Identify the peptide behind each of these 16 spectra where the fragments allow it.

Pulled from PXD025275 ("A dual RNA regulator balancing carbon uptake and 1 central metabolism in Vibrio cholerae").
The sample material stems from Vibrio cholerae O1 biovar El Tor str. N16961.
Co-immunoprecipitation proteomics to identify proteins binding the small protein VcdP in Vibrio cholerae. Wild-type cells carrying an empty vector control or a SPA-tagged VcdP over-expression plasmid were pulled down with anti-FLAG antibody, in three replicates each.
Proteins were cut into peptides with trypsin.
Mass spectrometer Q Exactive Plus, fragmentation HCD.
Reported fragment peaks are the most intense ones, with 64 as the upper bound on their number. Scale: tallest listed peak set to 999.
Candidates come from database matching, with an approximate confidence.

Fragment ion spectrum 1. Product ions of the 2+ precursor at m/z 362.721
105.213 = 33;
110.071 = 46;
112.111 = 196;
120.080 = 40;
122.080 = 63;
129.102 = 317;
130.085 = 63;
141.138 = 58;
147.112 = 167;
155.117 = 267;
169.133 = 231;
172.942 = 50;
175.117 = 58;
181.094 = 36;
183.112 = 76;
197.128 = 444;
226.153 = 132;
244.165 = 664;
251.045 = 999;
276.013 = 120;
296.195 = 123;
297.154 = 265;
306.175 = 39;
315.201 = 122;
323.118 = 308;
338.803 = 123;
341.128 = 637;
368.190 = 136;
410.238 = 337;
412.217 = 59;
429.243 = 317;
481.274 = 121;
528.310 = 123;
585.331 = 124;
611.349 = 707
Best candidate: [+26.0157]-IGVNAPK
Match probability: 0.85
Lower-ranked matches: anything else, probability 0.15
Precursor neutral mass: 723.427 Da
Fragment ions:
147.11 → y1
244.17 → y2
315.20 → y3
429.24 → y4
528.31 → y5
585.33 → y6
197.13 → b2
296.20 → b3
410.24 → b4
481.27 → b5
129.10 → y1-H2O
130.09 → y1-NH3
226.15 → y2-H2O
412.22 → y4-NH3
112.11 → a1
169.13 → a2

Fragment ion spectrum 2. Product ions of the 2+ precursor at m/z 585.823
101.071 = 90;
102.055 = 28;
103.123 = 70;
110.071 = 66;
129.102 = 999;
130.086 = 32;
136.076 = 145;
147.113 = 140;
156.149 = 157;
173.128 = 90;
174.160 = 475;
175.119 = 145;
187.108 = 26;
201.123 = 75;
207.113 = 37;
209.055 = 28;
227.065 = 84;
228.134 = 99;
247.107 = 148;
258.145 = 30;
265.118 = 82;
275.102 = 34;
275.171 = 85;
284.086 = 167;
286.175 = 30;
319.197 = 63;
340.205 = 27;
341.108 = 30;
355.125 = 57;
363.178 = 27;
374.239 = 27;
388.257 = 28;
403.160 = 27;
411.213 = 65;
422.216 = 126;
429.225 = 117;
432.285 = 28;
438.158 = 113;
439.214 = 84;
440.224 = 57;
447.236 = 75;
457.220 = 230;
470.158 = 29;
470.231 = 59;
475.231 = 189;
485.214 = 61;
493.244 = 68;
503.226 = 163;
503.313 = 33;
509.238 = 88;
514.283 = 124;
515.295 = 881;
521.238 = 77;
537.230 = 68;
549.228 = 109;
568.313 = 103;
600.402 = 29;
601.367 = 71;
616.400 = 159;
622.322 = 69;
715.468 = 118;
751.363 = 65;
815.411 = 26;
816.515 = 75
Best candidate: EN[-17.0265]GATVIAITAK
Match probability: 0.75
Lower-ranked matches: anything else, probability 0.25
Precursor neutral mass: 1169.631 Da
Fragment ions:
147.11 → y1
319.20 → y3
432.29 → y4
503.31 → y5
616.40 → y6
715.47 → y7
816.52 → y8
227.07 → b2
284.09 → b3
355.13 → b4
129.10 → y1-H2O
130.09 → y1-NH3
201.12 → y2-NH3
209.06 → b2-H2O
438.16 → b5-H2O
537.23 → b6-H2O
102.06 → a1

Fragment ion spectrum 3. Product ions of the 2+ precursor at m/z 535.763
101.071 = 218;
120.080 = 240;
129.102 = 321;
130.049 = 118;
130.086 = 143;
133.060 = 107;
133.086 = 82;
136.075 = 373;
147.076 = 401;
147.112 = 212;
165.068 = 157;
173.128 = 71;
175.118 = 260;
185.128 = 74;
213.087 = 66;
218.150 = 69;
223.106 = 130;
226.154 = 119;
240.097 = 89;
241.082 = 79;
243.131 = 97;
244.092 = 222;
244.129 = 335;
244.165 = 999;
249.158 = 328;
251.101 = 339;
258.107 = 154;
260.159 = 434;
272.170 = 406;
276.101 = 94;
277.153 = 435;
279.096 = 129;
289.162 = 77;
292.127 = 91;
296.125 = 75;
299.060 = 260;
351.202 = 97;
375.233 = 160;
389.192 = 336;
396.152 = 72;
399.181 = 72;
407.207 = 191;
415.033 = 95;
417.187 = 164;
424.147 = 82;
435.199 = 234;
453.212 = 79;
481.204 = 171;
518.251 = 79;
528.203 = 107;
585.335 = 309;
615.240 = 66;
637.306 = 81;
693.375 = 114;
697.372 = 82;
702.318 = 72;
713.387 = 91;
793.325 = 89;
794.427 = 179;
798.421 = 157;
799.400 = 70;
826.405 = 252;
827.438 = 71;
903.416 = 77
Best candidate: M[+15.9949]QTSTSSLAK isolated at M+1
Match probability: 0.55
Lower-ranked matches: anything else, probability 0.45
Precursor neutral mass: 1069.511 Da (M+1 peak)
Fragment ions:
147.11 → y1
218.15 → y2
693.38 → y7
794.43 → y8
276.10 → b2
129.10 → y1-H2O
130.09 → y1-NH3
101.07 → imm(Q)

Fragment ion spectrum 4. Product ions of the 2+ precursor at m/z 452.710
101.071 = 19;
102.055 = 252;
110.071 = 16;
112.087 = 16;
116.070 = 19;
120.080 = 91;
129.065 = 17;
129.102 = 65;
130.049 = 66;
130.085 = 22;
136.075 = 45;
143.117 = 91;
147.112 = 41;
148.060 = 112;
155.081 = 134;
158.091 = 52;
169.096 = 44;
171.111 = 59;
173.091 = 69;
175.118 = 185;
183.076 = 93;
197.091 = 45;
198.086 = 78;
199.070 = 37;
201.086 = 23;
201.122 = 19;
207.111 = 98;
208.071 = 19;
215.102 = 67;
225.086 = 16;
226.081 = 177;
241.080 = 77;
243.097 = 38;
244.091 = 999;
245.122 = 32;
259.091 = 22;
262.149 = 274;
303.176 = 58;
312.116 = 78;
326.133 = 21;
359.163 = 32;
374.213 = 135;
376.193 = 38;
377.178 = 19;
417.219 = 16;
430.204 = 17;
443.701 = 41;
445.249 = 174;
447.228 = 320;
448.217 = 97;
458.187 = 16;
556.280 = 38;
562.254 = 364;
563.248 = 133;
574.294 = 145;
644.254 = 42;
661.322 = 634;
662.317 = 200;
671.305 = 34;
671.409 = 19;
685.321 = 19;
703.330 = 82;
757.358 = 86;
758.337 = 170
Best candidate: EAEEAAQR isolated at M+1
Match probability: 0.90
Chemical formula: C35H58N12O16
Precursor neutral mass: 903.405 Da (M+1 peak)
Fragment ions:
175.12 → y1
303.18 → y2
374.21 → y3
445.25 → y4
574.29 → y5
703.33 → y6
201.09 → b2
158.09 → y1-NH3
556.28 → y5-H2O
685.32 → y6-H2O
183.08 → b2-H2O
312.12 → b3-H2O
102.06 → a1
173.09 → a2
443.70 → precursor-NH3++
101.07 → imm(Q)
112.09 → imm(R-NH3)

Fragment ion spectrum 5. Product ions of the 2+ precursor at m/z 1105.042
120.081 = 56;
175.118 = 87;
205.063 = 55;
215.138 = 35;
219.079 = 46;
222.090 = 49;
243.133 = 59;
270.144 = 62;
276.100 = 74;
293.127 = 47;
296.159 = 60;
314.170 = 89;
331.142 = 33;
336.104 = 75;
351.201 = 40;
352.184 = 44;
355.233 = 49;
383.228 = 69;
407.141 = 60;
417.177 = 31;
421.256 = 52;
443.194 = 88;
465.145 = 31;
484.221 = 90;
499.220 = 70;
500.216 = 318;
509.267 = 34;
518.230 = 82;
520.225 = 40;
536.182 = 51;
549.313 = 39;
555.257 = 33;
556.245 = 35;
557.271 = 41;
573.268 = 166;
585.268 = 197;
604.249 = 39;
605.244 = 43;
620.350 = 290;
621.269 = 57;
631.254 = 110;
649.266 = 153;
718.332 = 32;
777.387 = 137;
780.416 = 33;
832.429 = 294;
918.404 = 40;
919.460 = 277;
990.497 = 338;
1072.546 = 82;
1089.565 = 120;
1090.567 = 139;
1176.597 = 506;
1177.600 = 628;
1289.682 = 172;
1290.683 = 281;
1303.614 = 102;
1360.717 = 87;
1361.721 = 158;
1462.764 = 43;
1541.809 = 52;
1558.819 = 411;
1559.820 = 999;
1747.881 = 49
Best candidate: ELAM[+15.9949]GMPTAISVASPDAQFVR isolated at M+2
Match probability: 0.99
Chemical formula: C95H155N25O31S2
Precursor neutral mass: 2208.069 Da (M+2 peak)
Fragment ions:
175.12 → y1
421.26 → y3
549.31 → y4
620.35 → y5
832.43 → y7
919.46 → y8
990.50 → y9
1089.57 → y10
1176.60 → y11
1289.68 → y12
1360.72 → y13
1558.82 → y15
243.13 → b2
314.17 → b3
518.23 → b5
649.27 → b6
918.40 → b9
1072.55 → y10-NH3
296.16 → b3-H2O
443.19 → b4-H2O
500.22 → b5-H2O
585.27 → b6-CH4SO
631.25 → b6-H2O
215.14 → a2
621.27 → a6
205.06 → internal M[+15.9949]G
219.08 → internal AM[+15.9949]
270.14 → internal PTA
276.10 → internal AM[+15.9949]G
336.10 → internal M[+15.9949]GM
383.23 → internal PTAI
407.14 → internal AM[+15.9949]GM
120.08 → imm(F)
1090.57 → y10 iso1
1177.60 → y11 iso1
1290.68 → y12 iso1
1361.72 → y13 iso1
1559.82 → y15 iso1

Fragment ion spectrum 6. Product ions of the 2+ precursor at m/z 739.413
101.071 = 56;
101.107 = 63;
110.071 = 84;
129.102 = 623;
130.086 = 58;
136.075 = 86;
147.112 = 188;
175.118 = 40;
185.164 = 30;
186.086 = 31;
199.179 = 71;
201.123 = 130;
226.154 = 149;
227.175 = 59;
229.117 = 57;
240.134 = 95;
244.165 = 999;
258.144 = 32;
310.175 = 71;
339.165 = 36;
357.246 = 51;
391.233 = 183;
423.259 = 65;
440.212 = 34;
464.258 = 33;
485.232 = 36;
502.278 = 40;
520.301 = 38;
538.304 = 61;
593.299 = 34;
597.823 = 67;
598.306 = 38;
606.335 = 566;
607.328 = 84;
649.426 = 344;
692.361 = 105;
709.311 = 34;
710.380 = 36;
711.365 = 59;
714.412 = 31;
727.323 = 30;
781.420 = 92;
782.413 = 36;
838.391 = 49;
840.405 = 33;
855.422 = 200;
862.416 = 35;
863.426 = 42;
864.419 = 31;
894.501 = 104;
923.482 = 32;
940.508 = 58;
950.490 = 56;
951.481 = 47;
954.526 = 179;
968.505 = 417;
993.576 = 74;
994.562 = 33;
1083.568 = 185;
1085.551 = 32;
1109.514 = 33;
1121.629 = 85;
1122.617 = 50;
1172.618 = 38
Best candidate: DLQGAVLATAFPFK
Match probability: 0.85
Lower-ranked matches: DLQGAVLATAFFPK, probability 0.05
These differ by one swap of neighbours.
Chemical formula: C70H108N16O19
Precursor neutral mass: 1476.811 Da
Fragment ions, taking the likeliest candidate:
147.11 → y1
391.23 → y3
538.30 → y4
710.38 → y6
781.42 → y7
894.50 → y8
993.58 → y9
1121.63 → y11
229.12 → b2
485.23 → b5
940.51 → b10
129.10 → y1-H2O
130.09 → y1-NH3
692.36 → y6-H2O
339.17 → b3-H2O
923.48 → b10-NH3
201.12 → a2
101.07 → imm(Q)
101.11 → imm(K)

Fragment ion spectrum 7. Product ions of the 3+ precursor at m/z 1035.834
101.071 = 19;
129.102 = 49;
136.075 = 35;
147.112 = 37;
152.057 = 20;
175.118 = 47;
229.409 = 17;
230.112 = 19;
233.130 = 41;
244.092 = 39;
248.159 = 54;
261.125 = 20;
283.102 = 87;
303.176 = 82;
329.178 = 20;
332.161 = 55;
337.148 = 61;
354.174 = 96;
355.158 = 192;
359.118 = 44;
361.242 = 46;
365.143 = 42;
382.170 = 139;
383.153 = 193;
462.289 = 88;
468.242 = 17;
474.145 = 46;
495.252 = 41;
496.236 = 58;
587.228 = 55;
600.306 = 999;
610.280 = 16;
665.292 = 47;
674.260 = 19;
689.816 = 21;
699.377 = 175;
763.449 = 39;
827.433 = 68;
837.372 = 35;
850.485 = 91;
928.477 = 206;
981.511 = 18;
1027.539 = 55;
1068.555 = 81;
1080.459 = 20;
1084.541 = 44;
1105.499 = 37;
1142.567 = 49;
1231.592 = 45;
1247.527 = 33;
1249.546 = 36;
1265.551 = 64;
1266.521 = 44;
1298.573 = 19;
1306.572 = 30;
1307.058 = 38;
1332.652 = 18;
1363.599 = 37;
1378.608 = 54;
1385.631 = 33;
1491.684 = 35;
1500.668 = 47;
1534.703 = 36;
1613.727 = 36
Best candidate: M[+15.9949]IAGFETADQGQILLDDQDVTQVPAEQR isolated at M+1
Match probability: 0.99
Chemical formula: C131H210N36O49S
Precursor neutral mass: 3104.480 Da (M+1 peak)
Fragment ions:
175.12 → y1
303.18 → y2
600.31 → y5
699.38 → y6
827.43 → y7
928.48 → y8
1027.54 → y9
1142.57 → y10
1500.67 → y13
261.13 → b2
332.16 → b3
665.29 → b6
837.37 → b8
1080.46 → b10
1265.55 → b12
1378.61 → b13
1491.68 → b14
1247.53 → b12-H2O
233.13 → a2
230.11 → internal TQ
244.09 → internal DQ
329.18 → internal VTQ
359.12 → internal DDQ
474.15 → internal DDQD
101.07 → imm(Q)

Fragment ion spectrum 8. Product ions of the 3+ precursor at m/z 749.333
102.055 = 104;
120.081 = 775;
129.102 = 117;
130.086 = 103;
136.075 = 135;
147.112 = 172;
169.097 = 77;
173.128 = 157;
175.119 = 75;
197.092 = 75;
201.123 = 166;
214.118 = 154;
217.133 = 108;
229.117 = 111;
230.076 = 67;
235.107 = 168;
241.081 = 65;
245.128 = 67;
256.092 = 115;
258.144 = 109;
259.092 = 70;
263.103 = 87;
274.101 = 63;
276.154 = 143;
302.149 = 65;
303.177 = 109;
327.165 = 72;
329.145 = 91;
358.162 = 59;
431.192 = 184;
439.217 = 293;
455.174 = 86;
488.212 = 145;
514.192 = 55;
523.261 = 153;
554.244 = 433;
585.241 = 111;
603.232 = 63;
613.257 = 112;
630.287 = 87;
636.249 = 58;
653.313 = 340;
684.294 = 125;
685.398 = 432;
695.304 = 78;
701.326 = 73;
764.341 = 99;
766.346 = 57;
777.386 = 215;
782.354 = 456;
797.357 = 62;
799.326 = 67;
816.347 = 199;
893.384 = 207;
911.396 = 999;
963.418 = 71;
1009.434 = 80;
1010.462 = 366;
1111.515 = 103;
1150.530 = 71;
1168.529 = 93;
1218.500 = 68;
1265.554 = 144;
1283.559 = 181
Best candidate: VNDGPFADFN[+0.9840]GTVEEVDYEK
Match probability: 0.98
Chemical formula: C99H140N22O38
Precursor neutral mass: 2244.977 Da
Fragment ions:
147.11 → y1
276.15 → y2
439.22 → y3
554.24 → y4
653.31 → y5
782.35 → y6
911.40 → y7
1010.46 → y8
1111.52 → y9
1168.53 → y10
1283.56 → y11
214.12 → b2
329.15 → b3
630.29 → b6
701.33 → b7
816.35 → b8
963.42 → b9
129.10 → y1-H2O
130.09 → y1-NH3
258.14 → y2-H2O
764.34 → y6-H2O
893.38 → y7-H2O
1150.53 → y10-H2O
1265.55 → y11-H2O
197.09 → b2-NH3
613.26 → b6-NH3
684.29 → b7-NH3
799.33 → b8-NH3
1218.50 → b12-H2O
173.13 → internal TV-CO
201.12 → internal TV
217.13 → internal PF-CO
229.12 → internal VE
230.08 → internal ND
235.11 → internal DF-CO
241.08 → internal EE-H2O
245.13 → internal PF
256.09 → internal N[+0.9840]GT-H2O
259.09 → internal EE
263.10 → internal DF
274.10 → internal N[+0.9840]GT
302.15 → internal GPF
358.16 → internal VEE
431.19 → internal PFAD
102.06 → imm(E)
120.08 → imm(F)
136.08 → imm(Y)

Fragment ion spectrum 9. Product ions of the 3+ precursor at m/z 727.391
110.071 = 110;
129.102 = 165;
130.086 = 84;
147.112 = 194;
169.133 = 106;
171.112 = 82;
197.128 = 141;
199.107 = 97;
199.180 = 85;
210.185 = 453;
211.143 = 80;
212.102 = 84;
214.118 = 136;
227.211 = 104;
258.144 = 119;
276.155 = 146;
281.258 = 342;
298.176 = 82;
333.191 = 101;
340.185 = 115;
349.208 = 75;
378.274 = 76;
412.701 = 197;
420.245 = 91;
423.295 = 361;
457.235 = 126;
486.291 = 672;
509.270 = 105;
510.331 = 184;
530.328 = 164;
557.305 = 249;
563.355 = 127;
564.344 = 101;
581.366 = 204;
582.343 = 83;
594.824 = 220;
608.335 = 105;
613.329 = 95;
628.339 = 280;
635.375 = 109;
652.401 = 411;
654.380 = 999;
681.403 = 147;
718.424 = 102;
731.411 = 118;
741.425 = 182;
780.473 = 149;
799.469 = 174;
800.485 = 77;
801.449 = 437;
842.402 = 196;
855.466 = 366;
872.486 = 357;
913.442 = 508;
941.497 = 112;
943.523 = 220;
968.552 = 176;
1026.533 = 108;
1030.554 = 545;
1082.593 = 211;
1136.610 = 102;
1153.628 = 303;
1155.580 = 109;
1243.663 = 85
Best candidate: VPTPNVSM[+15.9949]AIANLNLAHATTK isolated at M+1
Match probability: 0.99
Chemical formula: C94H159N27O30S
Precursor neutral mass: 2179.151 Da (M+1 peak)
Fragment ions:
147.11 → y1
349.21 → y3
420.25 → y4
557.31 → y5
628.34 → y6
741.43 → y7
855.47 → y8
968.55 → y9
1082.59 → y10
1153.63 → y11
941.50 → y18++
197.13 → b2
298.18 → b3
509.27 → b5
608.34 → b6
842.40 → b8
913.44 → b9
1026.53 → b10
129.10 → y1-H2O
130.09 → y1-NH3
1136.61 → y11-NH3
169.13 → a2
110.07 → imm(H)

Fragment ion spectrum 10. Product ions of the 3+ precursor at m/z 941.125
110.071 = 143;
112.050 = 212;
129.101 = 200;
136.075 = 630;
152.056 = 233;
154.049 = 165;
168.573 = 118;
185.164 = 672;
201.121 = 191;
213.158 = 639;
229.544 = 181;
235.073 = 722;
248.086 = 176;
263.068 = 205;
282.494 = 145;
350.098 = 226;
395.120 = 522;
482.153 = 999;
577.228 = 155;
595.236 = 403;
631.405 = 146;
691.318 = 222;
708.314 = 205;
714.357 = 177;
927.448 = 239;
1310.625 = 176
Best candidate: VLYDAEISQIHQSVTDTNVILSM[+15.9949]DN
Match probability: 0.90
Chemical formula: C120H193N31O45S
Precursor neutral mass: 2820.353 Da
Termini: one end was not made by the enzyme
Fragment ions:
248.09 → y2
395.12 → y3
482.15 → y4
595.24 → y5
708.31 → y6
213.16 → b2
691.32 → b6
577.23 → y5-H2O
185.16 → a2
201.12 → internal IS
235.07 → internal SM[+15.9949]
263.07 → internal M[+15.9949]D
350.10 → internal SM[+15.9949]D
110.07 → imm(H)
136.08 → imm(Y)

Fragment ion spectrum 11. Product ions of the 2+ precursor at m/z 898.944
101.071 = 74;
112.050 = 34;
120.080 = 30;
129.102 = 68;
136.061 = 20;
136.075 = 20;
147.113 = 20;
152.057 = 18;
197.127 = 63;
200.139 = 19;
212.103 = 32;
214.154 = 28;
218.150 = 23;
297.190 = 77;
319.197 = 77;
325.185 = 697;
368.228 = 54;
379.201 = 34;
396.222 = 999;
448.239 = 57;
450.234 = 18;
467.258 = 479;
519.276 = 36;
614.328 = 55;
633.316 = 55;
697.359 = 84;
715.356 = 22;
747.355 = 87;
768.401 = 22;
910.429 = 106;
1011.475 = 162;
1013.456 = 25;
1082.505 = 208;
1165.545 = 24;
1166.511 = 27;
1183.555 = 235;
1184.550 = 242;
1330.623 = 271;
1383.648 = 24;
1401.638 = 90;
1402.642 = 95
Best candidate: [+26.0157]-LGQAAFTATYNNAETAK
Match probability: 0.90
Precursor neutral mass: 1795.873 Da
Fragment ions:
147.11 → y1
218.15 → y2
319.20 → y3
448.24 → y4
519.28 → y5
633.32 → y6
747.36 → y7
910.43 → y8
1011.48 → y9
1082.51 → y10
1183.56 → y11
1330.62 → y12
1401.64 → y13
197.13 → b2
325.19 → b3
396.22 → b4
467.26 → b5
614.33 → b6
129.10 → y1-H2O
200.14 → y2-H2O
1165.55 → y11-H2O
1166.51 → y11-NH3
1383.65 → y13-H2O
379.20 → b4-NH3
450.23 → b5-NH3
697.36 → b7-H2O
768.40 → b8-H2O
297.19 → a3
368.23 → a4
101.07 → imm(Q)
120.08 → imm(F)
136.08 → imm(Y)
1184.55 → y11 iso1
1402.64 → y13 iso1

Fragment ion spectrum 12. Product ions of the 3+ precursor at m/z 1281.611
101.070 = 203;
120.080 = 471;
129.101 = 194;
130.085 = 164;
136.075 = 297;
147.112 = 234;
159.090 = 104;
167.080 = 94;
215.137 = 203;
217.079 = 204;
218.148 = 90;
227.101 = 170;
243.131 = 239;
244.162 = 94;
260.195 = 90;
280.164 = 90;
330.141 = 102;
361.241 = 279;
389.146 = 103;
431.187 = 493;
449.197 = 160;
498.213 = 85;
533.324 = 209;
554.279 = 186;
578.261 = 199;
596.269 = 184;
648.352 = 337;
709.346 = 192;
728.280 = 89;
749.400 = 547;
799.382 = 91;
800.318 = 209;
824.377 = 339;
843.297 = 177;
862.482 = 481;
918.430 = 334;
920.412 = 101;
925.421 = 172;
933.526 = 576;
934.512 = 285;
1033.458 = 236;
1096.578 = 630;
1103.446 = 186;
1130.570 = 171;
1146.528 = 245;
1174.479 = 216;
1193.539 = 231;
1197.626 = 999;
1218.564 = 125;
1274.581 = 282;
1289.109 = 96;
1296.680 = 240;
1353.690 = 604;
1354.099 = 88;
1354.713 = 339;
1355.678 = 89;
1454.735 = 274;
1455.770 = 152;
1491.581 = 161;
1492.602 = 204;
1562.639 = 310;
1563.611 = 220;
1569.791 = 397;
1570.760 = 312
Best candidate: EMQPEGGASNDDFIAPSYTFIDTGVTYALTDTATIK isolated at M+3
Match probability: 0.70
Lower-ranked matches: EMQPEGGASNDDFIAPSYTFIDTGVTYALTDTATLK isolated at M+3, probability 0.15; anything else, probability 0.15
The sequence fits with Ile and with Leu.
Precursor neutral mass: 3841.811 Da (M+3 peak)
Fragment ions, taking the likeliest candidate:
147.11 → y1
260.20 → y2
361.24 → y3
533.32 → y5
648.35 → y6
749.40 → y7
862.48 → y8
933.53 → y9
1096.58 → y10
1197.63 → y11
1569.79 → y15
389.15 → b3
800.32 → b8
1562.64 → b15
129.10 → y1-H2O
130.09 → y1-NH3
1130.57 → y21-H2O++
1274.58 → precursor-H2O+++
215.14 → internal LT
217.08 → internal DT
227.10 → internal PE
330.14 → internal GASN
449.20 → internal PSYT
596.27 → internal PSYTF
709.35 → internal PSYTFI
101.07 → imm(Q)
120.08 → imm(F)
136.08 → imm(Y)

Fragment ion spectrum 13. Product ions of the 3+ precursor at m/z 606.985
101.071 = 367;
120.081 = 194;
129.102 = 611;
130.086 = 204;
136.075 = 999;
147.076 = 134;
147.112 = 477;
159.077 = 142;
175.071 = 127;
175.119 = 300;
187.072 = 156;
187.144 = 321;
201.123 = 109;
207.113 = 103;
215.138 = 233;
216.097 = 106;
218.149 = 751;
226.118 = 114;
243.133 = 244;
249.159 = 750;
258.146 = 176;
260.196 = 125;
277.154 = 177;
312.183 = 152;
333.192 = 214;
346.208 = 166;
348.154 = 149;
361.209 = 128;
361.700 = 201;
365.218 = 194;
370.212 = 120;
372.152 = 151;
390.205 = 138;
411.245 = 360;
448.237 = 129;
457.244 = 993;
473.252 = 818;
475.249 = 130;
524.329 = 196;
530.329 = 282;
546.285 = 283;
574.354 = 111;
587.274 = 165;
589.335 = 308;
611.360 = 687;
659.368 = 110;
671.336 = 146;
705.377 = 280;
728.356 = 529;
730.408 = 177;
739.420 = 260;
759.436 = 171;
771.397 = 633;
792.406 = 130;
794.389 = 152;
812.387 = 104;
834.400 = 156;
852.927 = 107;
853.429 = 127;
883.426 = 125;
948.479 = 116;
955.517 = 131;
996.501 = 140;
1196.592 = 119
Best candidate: LYSIDRDPQAIAEAQK isolated at M+1
Match probability: 0.99
Chemical formula: C79H128N22O27
Precursor neutral mass: 1817.933 Da (M+1 peak)
Fragment ions:
147.11 → y1
346.21 → y3
475.25 → y4
546.29 → y5
659.37 → y6
730.41 → y7
955.52 → y9
671.34 → y12++
771.40 → y14++
852.93 → y15++
277.15 → b2
129.10 → y1-H2O
130.09 → y1-NH3
258.15 → y2-NH3
728.36 → b13-NH3++
249.16 → a2
101.07 → imm(Q)
136.08 → imm(Y)
853.43 → y15++ iso1

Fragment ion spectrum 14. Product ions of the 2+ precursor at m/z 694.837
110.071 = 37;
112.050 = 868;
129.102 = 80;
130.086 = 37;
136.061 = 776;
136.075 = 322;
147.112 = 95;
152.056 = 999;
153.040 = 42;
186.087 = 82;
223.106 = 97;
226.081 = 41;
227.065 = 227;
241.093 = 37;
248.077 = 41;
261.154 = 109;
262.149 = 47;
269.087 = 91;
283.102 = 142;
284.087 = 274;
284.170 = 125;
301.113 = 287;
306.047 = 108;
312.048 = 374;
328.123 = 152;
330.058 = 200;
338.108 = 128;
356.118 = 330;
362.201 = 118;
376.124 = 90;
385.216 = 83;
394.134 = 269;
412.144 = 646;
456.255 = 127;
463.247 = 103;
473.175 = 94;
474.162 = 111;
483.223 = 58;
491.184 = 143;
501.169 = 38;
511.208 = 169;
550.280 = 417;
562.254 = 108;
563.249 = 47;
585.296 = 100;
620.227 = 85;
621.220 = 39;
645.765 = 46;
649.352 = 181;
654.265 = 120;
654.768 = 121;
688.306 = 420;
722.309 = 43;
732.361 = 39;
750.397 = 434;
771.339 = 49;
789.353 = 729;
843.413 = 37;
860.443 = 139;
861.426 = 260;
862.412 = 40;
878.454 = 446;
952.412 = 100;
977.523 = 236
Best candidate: ENGQ[-17.0265]VQTVSTTNK
Match probability: 0.75
Lower-ranked matches: anything else, probability 0.25
Precursor neutral mass: 1387.659 Da
Fragment ions:
147.11 → y1
261.15 → y2
362.20 → y3
463.25 → y4
550.28 → y5
649.35 → y6
750.40 → y7
878.45 → y8
977.52 → y9
301.11 → b3
412.14 → b4
511.21 → b5
129.10 → y1-H2O
130.09 → y1-NH3
860.44 → y8-H2O
861.43 → y8-NH3
226.08 → b2-H2O
227.07 → b2-NH3
283.10 → b3-H2O
284.09 → b3-NH3
394.13 → b4-H2O
722.31 → b7-H2O

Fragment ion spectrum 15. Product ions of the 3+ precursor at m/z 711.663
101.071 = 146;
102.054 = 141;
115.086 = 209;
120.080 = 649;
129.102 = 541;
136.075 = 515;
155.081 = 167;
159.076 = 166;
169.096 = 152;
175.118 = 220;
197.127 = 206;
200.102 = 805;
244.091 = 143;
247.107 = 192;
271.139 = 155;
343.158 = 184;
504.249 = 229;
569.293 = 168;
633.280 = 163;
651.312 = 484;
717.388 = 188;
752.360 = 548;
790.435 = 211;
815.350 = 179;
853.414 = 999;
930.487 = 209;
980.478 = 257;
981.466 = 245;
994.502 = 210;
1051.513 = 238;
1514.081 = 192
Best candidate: SDAM[+15.9949]LVMSSGGNLTTFGANSR isolated at M+1
Match probability: 0.80
Lower-ranked matches: SDAMLVM[+15.9949]SSGGNLTTFGANSR isolated at M+1, probability 0.05
Too few site-determining ions to place the modification firmly.
Precursor neutral mass: 2131.967 Da (M+1 peak)
Fragment ions, taking the likeliest candidate:
175.12 → y1
504.25 → y5
651.31 → y6
752.36 → y7
853.41 → y8
569.29 → y11++
633.28 → b6
120.08 → imm(F)

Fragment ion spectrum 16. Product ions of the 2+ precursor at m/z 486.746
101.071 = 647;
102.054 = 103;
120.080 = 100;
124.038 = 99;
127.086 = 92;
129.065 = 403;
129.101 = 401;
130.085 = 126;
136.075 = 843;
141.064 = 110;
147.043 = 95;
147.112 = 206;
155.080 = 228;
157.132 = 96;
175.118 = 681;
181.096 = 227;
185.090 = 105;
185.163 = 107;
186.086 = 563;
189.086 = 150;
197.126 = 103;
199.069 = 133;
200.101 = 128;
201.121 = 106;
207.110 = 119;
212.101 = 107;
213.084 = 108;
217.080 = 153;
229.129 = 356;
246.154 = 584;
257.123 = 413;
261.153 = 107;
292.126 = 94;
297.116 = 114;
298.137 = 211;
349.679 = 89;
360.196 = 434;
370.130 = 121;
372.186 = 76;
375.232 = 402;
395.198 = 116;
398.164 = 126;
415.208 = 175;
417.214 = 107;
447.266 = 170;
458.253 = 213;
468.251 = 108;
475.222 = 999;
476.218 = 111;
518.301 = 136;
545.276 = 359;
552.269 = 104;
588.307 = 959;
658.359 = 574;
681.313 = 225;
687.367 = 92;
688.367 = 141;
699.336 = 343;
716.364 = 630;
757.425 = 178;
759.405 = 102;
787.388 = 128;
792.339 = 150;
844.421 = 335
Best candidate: GAGAQLN[+0.9840]NAR
Match probability: 0.75
Lower-ranked matches: GAGAQLNN[+0.9840]AR, probability 0.25
Too few site-determining ions to place the modification firmly.
Precursor neutral mass: 971.477 Da
Fragment ions, taking the likeliest candidate:
175.12 → y1
246.15 → y2
360.20 → y3
475.22 → y4
588.31 → y5
716.36 → y6
844.42 → y8
129.07 → b2
186.09 → b3
257.12 → b4
229.13 → y2-NH3
699.34 → y6-NH3
101.07 → a2
200.10 → internal AQ